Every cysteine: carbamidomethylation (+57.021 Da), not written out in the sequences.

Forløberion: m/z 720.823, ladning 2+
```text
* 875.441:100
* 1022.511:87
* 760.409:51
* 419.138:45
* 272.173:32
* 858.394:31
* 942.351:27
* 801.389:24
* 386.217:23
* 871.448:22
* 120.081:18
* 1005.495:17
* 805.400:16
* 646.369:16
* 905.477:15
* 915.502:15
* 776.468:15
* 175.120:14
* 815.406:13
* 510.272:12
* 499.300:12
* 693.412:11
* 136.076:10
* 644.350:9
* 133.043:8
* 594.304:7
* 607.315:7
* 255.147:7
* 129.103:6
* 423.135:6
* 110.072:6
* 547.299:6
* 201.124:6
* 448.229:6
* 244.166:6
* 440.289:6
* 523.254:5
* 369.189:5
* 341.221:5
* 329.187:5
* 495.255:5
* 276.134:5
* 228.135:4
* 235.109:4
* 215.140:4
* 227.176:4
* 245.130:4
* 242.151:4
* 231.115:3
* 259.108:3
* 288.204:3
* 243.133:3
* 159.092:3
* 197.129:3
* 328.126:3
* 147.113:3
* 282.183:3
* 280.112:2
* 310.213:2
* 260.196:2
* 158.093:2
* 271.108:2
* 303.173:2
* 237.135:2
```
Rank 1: [Gln->pyro-Glu]-QFCFDNFLNPR 0.99
Monoisotopic mass: 1439.6292 Da; Bonds covered: 9 of 10; Source protein: RNA helicase (BN1205_022010, B6KK38); Position in protein: 630-640; Species: Toxoplasma gondii; Neutral mass: 1439.631 Da
Labelled peaks:
* 875.441 = y7
* 1022.511 = y8
* 760.409 = y6
* 419.138 = b3
* 272.173 = y2
* 942.351 = b7
* 386.217 = y3
* 120.081 = Imm-F
* 1005.495 = y8-17
* 646.369 = y5
* 175.120 = y1
* 499.300 = y4
* 133.043 = Imm-C(cam)
* 255.147 = y2-17
* 423.135 = internal CFD
* 369.189 = y3-17
* 228.135 = internal LN
* 231.115 = a2
* 259.108 = b2
* 158.093 = y1-17

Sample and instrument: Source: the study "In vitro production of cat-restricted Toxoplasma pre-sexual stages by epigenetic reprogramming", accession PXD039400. Species in the dataset: Homo sapiens and Toxoplasma gondii RH. Recorded for this sample: strain: RH AP2XII-1 mAID / AP2XI-2 mAID; material: infected human foreskin fibroblast cells; genotype: AP2XII-1 and AP2XI-2 conditional double knockdown (auxin-inducible degron); treatment: indole-3-acetic acid (AP2 depletion); time: 48 h; medium: DMEM with 10% fetal bovine serum. Enzyme used for proteolysis: trypsin. Spectrometer: Q Exactive HF.